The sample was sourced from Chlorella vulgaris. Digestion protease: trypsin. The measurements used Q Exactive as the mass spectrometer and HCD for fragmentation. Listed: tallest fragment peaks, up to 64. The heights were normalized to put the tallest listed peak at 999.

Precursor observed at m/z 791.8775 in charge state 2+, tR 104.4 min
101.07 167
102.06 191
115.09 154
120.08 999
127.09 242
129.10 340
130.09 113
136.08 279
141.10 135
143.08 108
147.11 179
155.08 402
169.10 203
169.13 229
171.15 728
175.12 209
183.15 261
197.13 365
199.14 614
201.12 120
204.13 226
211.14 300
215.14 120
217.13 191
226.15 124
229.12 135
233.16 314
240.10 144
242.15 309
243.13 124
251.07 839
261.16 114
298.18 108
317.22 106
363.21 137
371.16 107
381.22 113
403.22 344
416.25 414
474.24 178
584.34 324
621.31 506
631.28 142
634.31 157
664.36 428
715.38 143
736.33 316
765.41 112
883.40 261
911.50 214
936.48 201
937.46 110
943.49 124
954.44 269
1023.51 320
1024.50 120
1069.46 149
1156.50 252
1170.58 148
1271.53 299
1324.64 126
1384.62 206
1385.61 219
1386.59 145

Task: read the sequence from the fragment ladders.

The precursor is at m/z 791.8775, its charge is 2+, and its neutral mass is 1581.740 Da.

The y series goes from the C-terminus, and its starting value is water plus a proton (19.018):
y1 175.12: +156.10 = R
y(n) 474.24: +299.12 = residues not identified by this step
y(n) 621.31: +147.07 = F
y(n) 736.33: +115.02 = D
y(n) 883.40: +147.07 = F
y(n) 954.44: +71.04 = A
y(n) 1069.46: +115.02 = D
y(n) 1156.50: +87.04 = S
y(n) 1271.53: +115.03 = D
y(n) 1384.62: +113.09 = L/I
The last y ion falls 198.13 short of MH+, which corresponds to perhaps V + V

Combined: [198.13 Da]LDSDAFDF[299.12 Da]R. These steps give only the mass of each gap. Read L as L or I.

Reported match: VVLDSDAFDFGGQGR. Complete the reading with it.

VV weighs 198.137, for the gap of 198.13.
GGQG weighs 299.123, for the gap of 299.12.
Total: 1581.742 Da calculated, 1581.740 Da from the precursor.

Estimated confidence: 99%
Annotated peaks:
175.12 → y1
474.24 → y5
621.31 → y6
736.33 → y7
883.40 → y8
954.44 → y9
1069.46 → y10
1156.50 → y11
1271.53 → y12
1384.62 → y13
199.14 → b2
171.15 → a2
101.07 → imm. Q
120.08 → imm. F